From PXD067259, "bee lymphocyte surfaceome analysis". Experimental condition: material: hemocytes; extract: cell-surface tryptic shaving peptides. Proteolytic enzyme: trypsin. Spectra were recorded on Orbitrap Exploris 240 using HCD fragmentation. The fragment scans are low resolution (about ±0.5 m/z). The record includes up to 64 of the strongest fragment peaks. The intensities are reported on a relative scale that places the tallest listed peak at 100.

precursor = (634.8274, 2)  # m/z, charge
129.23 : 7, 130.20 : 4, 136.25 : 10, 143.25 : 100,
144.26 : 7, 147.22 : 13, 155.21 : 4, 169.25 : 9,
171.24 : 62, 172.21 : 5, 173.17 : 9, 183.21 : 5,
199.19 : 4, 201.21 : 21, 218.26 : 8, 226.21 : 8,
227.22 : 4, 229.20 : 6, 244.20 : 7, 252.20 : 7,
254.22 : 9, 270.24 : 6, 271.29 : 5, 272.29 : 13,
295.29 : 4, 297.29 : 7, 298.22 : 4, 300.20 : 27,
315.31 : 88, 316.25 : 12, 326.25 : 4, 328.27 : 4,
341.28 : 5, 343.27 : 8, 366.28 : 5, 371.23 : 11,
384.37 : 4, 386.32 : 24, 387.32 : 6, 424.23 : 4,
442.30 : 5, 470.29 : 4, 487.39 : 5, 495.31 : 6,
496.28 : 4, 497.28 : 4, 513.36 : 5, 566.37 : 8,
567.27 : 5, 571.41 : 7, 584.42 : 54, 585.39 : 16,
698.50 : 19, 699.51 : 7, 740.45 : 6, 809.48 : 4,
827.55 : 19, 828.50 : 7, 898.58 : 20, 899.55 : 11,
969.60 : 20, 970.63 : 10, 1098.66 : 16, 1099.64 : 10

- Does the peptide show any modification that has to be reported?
  No modifications to list.

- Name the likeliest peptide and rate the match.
  - AVEAAENPTAPAK (confidence 99%)

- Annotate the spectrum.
  129.23 y1-H2O
143.25 a2
147.22 y1
171.24 b2
201.21 y2-NH3
218.26 y2
272.29 a3
297.29 y3-H2O
300.20 b3
315.31 y3
343.27 a4
371.23 b4
386.32 y4
387.32 y4+i
424.23 b5-H2O
442.30 b5
470.29 y5-NH3
487.39 y5
566.37 y6-H2O
571.41 b6
584.42 y6
585.39 y6+i
698.50 y7
699.51 y7+i
809.48 y8-H2O
827.55 y8
828.50 y8+i
898.58 y9
899.55 y9+i
969.60 y10
970.63 y10+i
1098.66 y11
1099.64 y11+i

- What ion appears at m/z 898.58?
  m/z 898.58 represents y9, namely the last 9 residues (AENPTAPAK), charge 1+.